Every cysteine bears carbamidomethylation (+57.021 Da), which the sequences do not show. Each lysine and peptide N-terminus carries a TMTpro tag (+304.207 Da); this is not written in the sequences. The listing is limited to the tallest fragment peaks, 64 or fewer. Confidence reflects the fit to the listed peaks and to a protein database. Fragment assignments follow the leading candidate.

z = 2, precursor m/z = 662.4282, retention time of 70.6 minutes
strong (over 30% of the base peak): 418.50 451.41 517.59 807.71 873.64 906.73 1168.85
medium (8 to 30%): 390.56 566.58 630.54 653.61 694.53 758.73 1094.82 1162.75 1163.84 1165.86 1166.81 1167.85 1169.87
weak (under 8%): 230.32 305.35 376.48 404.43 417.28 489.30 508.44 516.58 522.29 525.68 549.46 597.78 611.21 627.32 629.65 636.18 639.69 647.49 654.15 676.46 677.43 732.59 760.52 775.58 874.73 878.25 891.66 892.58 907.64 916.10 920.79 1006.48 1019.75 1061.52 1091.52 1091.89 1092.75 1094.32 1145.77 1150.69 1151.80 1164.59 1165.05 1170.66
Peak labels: y_1 +K = 451.41; y_4 +DGA = 694.53; y_5 +L = 807.71; y_6 +I = 920.79; b_1 +V = 404.43; b_2 +I = 517.59; b_3 +L = 630.54; b_6 +DGA = 873.64; y_4-H2O = 676.46; y_4-NH3 = 677.43; a_1 = 376.48; prec-H2O^2 = 653.61; b_6 13C = 874.73
Match: VILDGAK (fair, 80%)

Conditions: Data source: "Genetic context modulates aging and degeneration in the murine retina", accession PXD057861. Sample source (organism): Mus musculus. Experimental condition: material: retina; mixed conditions: nine mouse strains at 4, 12 and 18 months, both sexes, plus pooled carrier channel. Digestion protease: trypsin. Fragmentation: CID; instrument: Orbitrap Eclipse. Fragment tolerance: 0.5 m/z.